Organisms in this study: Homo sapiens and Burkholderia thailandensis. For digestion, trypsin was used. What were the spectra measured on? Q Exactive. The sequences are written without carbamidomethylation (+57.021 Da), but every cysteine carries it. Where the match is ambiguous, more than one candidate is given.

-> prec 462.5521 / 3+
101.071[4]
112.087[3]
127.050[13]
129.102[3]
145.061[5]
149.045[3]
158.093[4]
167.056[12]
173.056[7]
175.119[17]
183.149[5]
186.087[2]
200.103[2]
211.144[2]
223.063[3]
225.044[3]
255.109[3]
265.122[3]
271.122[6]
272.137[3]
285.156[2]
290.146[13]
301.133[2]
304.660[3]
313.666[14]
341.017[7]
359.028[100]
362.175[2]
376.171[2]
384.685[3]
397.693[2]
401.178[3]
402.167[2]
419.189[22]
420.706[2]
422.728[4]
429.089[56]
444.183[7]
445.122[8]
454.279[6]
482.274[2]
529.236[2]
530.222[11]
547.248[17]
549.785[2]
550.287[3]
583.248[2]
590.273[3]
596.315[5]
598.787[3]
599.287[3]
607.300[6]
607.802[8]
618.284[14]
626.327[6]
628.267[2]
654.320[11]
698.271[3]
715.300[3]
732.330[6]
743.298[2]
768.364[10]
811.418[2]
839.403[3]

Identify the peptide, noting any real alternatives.
1) GDDRPINAQEDR | near certain, 99%

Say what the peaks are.
- y3, 419.189
- y4, 547.248
- y1, 175.119
- y5, 618.284
- y2, 290.146
- y4-NH3, 530.222
- b6, 654.320
- b7, 768.364
- y10 2+ isotope, 607.802
- b2, 173.056
- b4, 444.183
- a6, 626.327
- b5 2+, 271.122
- y10 2+, 607.300
- y6, 732.330
- a2, 145.061
- imm(Q), 101.071
- y1-NH3, 158.093
- b8, 839.403
- y2-H2O, 272.137
- y3-H2O, 401.178
- y10-NH3 2+ isotope, 599.287
- b7 2+, 384.685
- y9 2+ isotope, 550.287
- y10-NH3 2+, 598.787
- imm(R-NH3), 112.087
- y4-H2O 2+, 265.122
- y6-NH3, 715.300
- y9 2+, 549.785
- b7-NH3 2+, 376.171
- int(DRPI), 482.274
- y5-NH3 2+, 301.133
- y4-H2O, 529.236

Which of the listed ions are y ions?
y1, y2, y3, y4, y5, y6, y9 and y10.

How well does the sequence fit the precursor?
m/z (calc) = 462.5516; error = +1.0 ppm.

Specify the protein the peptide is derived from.
D-glycero-beta-D-manno-heptose 1-phosphate adenylyltransferase (C7S16_3131, A0AAW9D4Y0, Burkholderia thailandensis), residues 70 to 81.

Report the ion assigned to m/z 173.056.
The peak at m/z 173.056 belongs to b2, i.e. the first 2 residues (GD), charge 1+.